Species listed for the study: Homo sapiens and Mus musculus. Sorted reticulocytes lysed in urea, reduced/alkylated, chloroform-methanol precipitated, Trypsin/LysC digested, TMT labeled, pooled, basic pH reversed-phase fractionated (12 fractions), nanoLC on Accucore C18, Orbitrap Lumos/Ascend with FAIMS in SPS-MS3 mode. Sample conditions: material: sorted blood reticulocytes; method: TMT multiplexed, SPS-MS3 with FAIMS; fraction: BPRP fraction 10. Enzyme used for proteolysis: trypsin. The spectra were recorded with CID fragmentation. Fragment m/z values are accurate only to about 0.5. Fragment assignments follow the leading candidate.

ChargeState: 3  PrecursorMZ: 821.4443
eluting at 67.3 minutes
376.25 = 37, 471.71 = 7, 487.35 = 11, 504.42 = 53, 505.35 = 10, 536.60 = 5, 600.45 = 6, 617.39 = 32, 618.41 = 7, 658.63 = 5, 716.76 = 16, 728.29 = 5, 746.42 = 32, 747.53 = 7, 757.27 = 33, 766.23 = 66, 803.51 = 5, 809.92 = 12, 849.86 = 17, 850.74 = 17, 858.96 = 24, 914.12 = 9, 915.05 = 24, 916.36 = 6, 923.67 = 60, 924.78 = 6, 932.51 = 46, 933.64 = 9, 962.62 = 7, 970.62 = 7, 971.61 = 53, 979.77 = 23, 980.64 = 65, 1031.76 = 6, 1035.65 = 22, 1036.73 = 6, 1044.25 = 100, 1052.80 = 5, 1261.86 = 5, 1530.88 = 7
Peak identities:
y1 +K[TMT6plex]	376.25
y2 +Q	504.42
y3 +L	617.39
y4 +E	746.42
y5 +W	932.51
y6 +V	1031.76
b5	803.51
b11 2+	716.76
b12 +V	1530.88
b12 2+	766.23
b13 2+ +W	858.96
b14 2+ +E	923.67
b15 2+ +L	979.77
b16 2+ +Q	1044.25
y2-NH3	487.35
y3-NH3	600.45
b13-H2O 2+	849.86
b13-NH3 2+	850.74
y2 M+1	505.35
y3 M+1	618.41
y4 M+1	747.53
y5 M+1	933.64
Ranking:
  K[TMT6plex]TENTGVELDDVWELQK[TMT6plex] [55%]
  [TMT6plex]-KTENTGVELDDVWELQK[TMT6plex] [45%]
From protein: Spectrin alpha chain, erythrocytic 1 (Spta1, P08032)